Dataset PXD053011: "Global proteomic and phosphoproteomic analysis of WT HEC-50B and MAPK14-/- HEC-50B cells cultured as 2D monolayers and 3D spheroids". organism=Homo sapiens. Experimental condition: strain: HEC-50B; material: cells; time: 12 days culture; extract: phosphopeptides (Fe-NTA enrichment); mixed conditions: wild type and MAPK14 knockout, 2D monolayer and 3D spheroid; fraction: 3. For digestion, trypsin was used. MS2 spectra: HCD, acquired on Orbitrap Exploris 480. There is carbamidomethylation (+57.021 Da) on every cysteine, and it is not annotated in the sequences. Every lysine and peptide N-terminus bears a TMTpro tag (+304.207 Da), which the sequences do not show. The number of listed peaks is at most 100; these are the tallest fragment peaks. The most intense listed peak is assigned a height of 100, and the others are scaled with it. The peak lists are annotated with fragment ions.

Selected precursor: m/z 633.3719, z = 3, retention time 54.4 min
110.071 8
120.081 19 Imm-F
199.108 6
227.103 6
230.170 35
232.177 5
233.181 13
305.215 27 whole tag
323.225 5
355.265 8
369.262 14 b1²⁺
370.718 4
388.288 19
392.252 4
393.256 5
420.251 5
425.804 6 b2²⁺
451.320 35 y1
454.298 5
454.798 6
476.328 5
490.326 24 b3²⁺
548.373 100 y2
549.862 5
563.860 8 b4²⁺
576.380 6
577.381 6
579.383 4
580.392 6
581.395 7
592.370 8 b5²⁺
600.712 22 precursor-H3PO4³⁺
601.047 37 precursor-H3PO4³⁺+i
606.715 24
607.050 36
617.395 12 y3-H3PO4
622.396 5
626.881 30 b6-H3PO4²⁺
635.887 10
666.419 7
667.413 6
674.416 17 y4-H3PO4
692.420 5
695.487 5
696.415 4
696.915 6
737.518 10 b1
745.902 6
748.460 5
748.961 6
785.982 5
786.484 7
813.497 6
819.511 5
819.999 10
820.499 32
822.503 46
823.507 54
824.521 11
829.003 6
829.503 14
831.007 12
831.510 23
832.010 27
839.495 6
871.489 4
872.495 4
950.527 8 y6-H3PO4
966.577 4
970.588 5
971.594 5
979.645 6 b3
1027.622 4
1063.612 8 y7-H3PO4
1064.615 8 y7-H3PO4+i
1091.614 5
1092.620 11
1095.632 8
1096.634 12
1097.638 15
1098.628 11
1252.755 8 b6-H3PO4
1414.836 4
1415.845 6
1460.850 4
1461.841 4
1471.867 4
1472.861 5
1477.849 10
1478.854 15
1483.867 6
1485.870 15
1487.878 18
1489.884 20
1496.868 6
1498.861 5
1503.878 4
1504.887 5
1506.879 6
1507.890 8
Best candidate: KLEFGS(ph)PK
Estimated confidence: 99%
Mods: phosphorylation on S6 | Chemical formula: C66[13C]21H144N13[15N]6O24P | Mass error: +2.3 ppm | Explained intensity: 34% | Backbone bonds with an ion: 7 of 7 | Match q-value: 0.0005 | From protein: Protein phosphatase Slingshot homolog 1 (SSH1, Q8WYL5) | Protein's organism: Homo sapiens | Order not shown by the fragments: none